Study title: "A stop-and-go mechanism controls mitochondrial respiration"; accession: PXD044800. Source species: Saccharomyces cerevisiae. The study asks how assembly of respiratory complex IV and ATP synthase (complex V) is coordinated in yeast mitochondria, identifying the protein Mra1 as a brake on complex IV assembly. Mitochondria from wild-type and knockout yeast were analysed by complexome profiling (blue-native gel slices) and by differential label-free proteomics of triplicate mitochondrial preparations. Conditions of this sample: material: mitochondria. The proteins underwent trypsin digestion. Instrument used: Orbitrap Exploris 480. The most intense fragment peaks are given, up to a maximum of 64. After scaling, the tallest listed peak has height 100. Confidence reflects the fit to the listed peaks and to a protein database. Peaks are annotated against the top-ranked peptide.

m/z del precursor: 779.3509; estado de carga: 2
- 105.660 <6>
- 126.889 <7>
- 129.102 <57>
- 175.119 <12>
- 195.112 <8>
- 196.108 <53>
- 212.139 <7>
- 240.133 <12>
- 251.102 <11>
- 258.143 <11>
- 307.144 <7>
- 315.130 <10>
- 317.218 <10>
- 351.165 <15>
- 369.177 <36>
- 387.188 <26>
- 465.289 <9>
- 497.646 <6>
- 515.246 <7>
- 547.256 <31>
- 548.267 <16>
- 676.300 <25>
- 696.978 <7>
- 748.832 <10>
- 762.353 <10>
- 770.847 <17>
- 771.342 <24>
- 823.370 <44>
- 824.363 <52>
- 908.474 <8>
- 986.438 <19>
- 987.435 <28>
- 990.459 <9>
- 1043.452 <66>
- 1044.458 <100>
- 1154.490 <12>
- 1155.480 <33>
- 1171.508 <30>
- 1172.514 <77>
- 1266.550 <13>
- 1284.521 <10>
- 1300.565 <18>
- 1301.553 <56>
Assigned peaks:
- y1 +R, 175.119
- y5, 547.256
- y6 +E, 676.300
- y7 +F, 823.370
- y8 +Y, 986.438
- y9 +G, 1043.452
- y10 +Q, 1171.508
- y11 +E, 1300.565
- b2 +[+27.9949]-TK, 258.143
- b3 +E, 387.188
- b4 +Q, 515.246
- y10-NH3, 1154.490
- b2-H2O, 240.133
- b3-H2O, 369.177
- internal EQG, 315.130
Likeliest peptide: [+27.9949]-TKEQGYFEGNNSR, leaning, 80%; or TK[+27.9949]EQGYFEGNNSR, doubtful, 5%; or T[+27.9949]KEQGYFEGNNSR, doubtful, 5%
Same sequence; the site is what is uncertain.
Protein: Mitochondrial inner membrane m-AAA protease component YTA12 (YTA12, P40341) | Taxon: Saccharomyces cerevisiae